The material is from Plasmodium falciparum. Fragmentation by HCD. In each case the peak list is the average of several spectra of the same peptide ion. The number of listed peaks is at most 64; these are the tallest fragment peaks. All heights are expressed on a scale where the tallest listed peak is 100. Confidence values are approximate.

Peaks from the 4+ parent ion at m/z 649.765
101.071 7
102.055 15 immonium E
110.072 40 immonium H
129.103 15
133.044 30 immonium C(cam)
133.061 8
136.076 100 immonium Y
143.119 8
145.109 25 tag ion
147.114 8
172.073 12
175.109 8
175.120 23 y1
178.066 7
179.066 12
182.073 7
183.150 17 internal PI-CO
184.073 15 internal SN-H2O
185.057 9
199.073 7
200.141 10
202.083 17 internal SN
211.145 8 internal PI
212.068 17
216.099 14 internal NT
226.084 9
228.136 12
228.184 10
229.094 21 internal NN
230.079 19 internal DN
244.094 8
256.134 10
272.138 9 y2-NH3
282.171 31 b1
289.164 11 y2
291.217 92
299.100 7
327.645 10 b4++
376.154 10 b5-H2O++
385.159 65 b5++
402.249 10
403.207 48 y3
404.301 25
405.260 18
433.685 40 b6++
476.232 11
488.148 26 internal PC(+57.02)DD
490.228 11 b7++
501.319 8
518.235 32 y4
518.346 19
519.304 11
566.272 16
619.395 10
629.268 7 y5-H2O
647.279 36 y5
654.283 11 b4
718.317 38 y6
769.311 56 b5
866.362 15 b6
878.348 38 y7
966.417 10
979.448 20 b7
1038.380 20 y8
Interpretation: (+144.10)-HPC(+57.02)DDPIYSNNTC(+57.02)C(+57.02)AEDNNR
Conf.: 99%
Close rivals: none close
Molecular formula: C99[13C]3H154N33[15N]O40S3; Calculated monoisotopic mass: 2595.0295 Da; Residues the ladder does not order: P2-D4, Y8-T12